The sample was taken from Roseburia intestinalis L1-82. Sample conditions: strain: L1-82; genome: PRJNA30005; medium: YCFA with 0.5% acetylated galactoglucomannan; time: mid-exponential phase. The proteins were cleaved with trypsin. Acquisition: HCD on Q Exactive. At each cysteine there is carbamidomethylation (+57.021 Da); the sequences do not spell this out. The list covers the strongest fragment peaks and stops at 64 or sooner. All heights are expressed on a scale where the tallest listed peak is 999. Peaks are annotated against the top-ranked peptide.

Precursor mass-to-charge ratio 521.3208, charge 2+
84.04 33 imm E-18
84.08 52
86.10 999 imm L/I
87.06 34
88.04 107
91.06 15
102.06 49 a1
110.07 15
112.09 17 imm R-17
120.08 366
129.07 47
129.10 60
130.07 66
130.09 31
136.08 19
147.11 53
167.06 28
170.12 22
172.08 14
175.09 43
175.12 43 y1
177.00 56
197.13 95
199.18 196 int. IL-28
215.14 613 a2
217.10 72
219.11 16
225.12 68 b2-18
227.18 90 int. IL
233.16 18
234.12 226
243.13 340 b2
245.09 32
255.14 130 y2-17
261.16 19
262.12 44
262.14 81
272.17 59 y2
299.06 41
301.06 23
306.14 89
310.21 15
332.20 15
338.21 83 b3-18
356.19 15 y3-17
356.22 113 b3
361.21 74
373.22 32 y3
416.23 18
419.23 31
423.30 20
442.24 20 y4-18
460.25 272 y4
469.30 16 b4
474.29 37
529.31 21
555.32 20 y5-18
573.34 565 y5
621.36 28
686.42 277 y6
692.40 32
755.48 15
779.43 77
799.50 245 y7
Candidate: EILIISTPR (prob. 0.99)
PTMs: none | Intensity explained: 66% | Bonds covered: 7 of 8 | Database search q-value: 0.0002 | Source protein: Glucose-1-phosphate thymidylyltransferase (rfbA, C7G9J9) | Protein positions: 48-56 | Organism: Roseburia intestinalis | Measured neutral mass: 1040.627 Da
Likely also present: NFSAFIVDK (2+), giving y1 147.11, b2 262.12, y2 262.14, y3 361.21, y4 474.29, y5 621.36, y6 692.40, y7 779.43